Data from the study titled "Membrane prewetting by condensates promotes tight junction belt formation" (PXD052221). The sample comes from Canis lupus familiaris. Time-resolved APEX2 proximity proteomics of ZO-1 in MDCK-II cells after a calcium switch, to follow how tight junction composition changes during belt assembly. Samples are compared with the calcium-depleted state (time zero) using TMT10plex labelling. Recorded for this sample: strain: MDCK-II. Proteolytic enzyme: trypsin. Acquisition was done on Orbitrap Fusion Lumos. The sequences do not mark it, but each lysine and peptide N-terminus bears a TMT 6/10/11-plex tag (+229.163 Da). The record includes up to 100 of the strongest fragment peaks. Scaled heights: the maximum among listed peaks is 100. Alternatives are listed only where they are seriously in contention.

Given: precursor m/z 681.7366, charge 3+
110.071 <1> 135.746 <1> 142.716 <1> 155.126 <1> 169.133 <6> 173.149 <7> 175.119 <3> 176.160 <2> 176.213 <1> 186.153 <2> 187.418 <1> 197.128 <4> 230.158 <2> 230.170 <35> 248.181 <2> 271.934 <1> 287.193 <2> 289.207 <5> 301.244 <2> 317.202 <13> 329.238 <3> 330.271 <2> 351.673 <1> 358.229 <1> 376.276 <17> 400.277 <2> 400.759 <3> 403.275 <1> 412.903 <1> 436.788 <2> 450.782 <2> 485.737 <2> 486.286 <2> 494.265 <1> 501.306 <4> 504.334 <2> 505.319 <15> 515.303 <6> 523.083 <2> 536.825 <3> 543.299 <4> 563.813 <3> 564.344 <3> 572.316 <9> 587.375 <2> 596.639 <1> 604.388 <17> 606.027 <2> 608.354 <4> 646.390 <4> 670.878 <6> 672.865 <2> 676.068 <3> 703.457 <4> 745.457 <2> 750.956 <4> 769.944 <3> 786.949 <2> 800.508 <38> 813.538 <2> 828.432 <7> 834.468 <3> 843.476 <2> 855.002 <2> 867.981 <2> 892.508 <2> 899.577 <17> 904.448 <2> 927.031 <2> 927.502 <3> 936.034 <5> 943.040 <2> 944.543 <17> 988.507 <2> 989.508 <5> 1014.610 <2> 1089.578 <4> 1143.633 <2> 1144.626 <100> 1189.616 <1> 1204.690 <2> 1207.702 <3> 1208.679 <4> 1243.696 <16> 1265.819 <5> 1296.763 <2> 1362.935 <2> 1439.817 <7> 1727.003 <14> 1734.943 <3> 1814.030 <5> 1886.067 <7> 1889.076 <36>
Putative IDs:
- SPEKEDVPVVEK [99%]
Molecular formula: C83[13C]12H158N17[15N]3O28
Calculated monoisotopic mass: 2042.1868 Da
Precursor error: +0.6 ppm
Share of listed intensity explained: 63%
Precursor neutral mass: 2042.188 Da
Residues whose order the peaks leave open: P2-E3
Matched peaks: 376.276 (y1), 505.319 (y2), 604.388 (y3), 703.457 (y4), 800.508 (y5), 400.759 (y5++), 899.577 (y6), 1014.610 (y7), 750.956 (y9++), 1727.003 (y11), 317.202 (b1), 543.299 (b3), 450.782 (b4++), 515.303 (b5++), 1144.626 (b6), 1243.696 (b7), 670.878 (b8++), 1439.817 (b9), 769.944 (b10++), 834.468 (b11++), 855.002 (y11-H2O++), 563.813 (b6-H2O++), 289.207 (a1), 676.068 (precursor-NH3+++), 169.133 (int. VP-CO), 197.128 (int. VP), 828.432 (int. PEKED), 927.502 (int. PEKEDV), 230.170 (cleaved tag)